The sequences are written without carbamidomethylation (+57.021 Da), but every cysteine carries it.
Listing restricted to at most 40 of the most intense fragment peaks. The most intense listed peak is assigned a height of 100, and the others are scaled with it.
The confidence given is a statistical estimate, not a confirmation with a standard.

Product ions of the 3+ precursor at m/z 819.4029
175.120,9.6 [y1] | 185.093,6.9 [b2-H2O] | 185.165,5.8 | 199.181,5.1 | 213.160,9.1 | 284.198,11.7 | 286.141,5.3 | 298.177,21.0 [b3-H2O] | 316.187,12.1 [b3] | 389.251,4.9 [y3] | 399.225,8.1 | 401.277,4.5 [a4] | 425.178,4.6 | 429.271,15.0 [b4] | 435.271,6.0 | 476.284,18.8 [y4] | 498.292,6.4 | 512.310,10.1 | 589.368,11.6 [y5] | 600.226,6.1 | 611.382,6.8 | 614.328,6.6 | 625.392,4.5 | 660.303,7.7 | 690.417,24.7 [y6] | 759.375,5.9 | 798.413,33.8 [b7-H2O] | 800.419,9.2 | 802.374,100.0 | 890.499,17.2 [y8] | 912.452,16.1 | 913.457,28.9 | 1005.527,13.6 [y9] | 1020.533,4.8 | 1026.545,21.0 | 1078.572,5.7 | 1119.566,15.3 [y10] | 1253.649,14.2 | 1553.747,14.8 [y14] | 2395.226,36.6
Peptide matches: {"TTLIINCSPSSYNDAETLSTLR": "99%"}
PTMs: only the fixed ones; Precursor mass error: -1.3 ppm; Explained intensity: 39%; Bond coverage: 11 of 21; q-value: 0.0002; Species: Sordaria macrospora; Precursor neutral mass: 2455.187 Da; Order not fixed by the main ion series: T1-L3, I5-S8, P9-Y12, A15-E16, T20-L21

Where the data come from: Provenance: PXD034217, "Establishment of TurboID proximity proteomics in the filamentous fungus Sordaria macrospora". In terms of species, the sample is from Sordaria macrospora. The sample: material: mycelium; medium: Sordaria Westergaard's medium with 50 nM biotin and 40 mg/L arginine; time: 4 days growth; treatment: biotin boost 10 µM, 30 min; extract: biotin affinity purification (Strep-Tactin). Peptides were generated by digestion with trypsin. Instrument of acquisition: Q Exactive HF. Fragment peaks have been charge-reduced to 1+ wherever their charge could be determined.